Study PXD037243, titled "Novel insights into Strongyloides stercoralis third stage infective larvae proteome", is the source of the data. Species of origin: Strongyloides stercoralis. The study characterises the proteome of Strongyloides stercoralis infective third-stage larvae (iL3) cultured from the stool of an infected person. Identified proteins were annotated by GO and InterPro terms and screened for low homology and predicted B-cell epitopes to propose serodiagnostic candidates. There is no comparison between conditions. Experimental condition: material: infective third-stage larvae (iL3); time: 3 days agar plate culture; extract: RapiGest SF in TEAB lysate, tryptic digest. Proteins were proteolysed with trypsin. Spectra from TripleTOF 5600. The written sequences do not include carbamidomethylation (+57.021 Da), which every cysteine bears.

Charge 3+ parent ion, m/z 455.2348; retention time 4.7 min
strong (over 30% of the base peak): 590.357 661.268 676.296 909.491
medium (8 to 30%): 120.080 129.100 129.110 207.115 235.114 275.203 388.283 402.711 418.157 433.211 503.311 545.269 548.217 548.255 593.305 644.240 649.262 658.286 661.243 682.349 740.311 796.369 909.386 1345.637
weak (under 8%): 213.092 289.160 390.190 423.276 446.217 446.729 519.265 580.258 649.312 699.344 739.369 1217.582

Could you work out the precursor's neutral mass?
That works out to 1362.683 Da: (m/z − 1.00728) × 3.

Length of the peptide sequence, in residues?
It has 11 residues.

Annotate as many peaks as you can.
y2: 275.203
y4: 503.311
y5: 590.357
b5-NH3: 644.240
b5: 661.268
prec^2+: 682.349
b10: 1217.582

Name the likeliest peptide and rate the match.
KCEQDISDLKK (high)